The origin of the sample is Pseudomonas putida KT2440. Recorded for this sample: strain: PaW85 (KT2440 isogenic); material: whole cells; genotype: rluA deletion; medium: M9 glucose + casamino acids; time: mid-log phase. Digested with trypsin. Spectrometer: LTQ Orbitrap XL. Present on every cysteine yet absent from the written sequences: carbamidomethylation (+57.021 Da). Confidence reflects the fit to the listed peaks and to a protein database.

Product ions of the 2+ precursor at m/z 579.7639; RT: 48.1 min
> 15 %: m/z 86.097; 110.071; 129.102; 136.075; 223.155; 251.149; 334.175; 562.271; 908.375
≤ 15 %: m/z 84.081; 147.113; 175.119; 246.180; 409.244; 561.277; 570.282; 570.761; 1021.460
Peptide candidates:
1. HLTDMDEAAR: 90%
Mods: none
Elemental formula: C46H75N15O18S
Monoisotopic mass: 1157.5135 Da
Bonds covered: 3 of 9
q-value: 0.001
Protein match: Nickel import ATP-binding protein NikE (nikE, Q88HL0)
Protein positions: 118-127
Taxon: Pseudomonas putida
Measured neutral mass: 1157.513 Da
Ion assignments: 86.097 imm(L/I), 110.071 imm(H), 175.119 y1, 223.155 a2, 251.149 b2, 570.761 prec-H2O²⁺, 908.375 y8, 1021.460 y9